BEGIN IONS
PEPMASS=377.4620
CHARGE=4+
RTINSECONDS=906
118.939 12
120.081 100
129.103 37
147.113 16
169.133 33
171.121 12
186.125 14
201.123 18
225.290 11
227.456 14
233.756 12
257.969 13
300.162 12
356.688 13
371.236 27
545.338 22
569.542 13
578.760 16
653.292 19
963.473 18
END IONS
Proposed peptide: KFDFDVILPWVK (toss-up)
Measured neutral mass: 1505.819 Da
Interpreted peaks: 120.081 [imm F]; 129.103 [y1-H2O]; 147.113 [y1]; 653.292 [b5]

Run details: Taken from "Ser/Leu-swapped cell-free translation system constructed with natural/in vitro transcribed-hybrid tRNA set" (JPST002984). Sample details: organism: none (cell-free translation system, Escherichia coli components); material: cell-free translation products (peptides). Protease: trypsin. Fragmentation: HCD; instrument: Q Exactive.